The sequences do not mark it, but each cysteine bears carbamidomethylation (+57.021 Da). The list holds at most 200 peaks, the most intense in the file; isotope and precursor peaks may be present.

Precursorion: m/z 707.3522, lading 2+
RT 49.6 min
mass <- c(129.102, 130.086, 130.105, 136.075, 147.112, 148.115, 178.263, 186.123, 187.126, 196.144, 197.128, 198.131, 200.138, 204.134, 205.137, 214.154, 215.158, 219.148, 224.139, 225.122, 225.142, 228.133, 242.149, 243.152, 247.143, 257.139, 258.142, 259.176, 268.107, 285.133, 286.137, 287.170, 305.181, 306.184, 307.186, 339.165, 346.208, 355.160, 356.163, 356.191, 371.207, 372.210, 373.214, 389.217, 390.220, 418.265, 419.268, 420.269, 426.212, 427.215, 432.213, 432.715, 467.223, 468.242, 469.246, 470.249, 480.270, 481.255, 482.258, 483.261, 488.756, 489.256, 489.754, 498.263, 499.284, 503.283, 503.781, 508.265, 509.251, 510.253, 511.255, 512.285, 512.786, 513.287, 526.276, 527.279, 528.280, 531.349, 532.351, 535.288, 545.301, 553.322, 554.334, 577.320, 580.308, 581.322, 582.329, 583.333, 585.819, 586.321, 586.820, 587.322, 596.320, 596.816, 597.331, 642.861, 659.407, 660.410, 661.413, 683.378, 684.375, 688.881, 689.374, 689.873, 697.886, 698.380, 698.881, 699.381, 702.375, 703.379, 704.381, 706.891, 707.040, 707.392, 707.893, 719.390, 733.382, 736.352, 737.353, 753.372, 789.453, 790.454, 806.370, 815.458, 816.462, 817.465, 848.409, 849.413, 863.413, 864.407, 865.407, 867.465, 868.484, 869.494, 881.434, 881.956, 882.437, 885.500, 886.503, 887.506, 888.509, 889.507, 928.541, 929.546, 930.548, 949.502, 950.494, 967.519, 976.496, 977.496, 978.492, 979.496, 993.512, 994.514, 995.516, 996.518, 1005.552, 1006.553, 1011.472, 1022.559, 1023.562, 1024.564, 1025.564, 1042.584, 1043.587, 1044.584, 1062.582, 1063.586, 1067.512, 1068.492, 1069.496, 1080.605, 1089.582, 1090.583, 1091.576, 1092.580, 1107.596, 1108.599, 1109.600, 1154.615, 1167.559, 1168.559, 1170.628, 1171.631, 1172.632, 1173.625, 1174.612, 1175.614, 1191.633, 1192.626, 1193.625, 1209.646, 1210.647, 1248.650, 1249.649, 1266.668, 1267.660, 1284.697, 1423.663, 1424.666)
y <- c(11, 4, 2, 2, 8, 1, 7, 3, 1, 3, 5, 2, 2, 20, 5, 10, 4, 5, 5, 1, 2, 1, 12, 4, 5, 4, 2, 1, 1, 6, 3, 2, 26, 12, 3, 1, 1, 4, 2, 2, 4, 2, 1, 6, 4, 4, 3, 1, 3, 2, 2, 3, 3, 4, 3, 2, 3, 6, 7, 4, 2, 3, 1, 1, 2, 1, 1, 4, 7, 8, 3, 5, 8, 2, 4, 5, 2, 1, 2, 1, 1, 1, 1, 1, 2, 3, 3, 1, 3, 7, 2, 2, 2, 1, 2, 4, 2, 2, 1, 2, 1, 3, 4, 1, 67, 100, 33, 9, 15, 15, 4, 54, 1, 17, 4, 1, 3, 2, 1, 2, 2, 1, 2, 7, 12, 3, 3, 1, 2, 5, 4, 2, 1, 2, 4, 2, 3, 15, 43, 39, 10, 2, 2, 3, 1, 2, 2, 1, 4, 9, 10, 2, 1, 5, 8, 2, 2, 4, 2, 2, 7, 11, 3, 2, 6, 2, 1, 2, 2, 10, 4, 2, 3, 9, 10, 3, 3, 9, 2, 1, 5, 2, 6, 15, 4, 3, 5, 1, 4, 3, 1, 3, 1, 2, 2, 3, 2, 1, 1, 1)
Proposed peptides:
1) VFVGYN(+0.98)STGAELR [55%]
Measured neutral mass: 1412.690 Da
Interpreted peaks:
136.075  immonium Y
219.148  a2+
247.143  b2+
346.208  b3+
545.301  y5+
733.382  y7+
848.409  y8+
849.413  y8+ M+1
1011.472  y9+
1068.492  y10+
1069.496  y10+ M+1
1167.559  y11+
1168.559  y11+ M+1

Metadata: The sample: organism: Papio (baboon). Digestion of the proteins employed trypsin. The peptide ions were fragmented by HCD; the mass spectrometer was Orbitrap Fusion Lumos.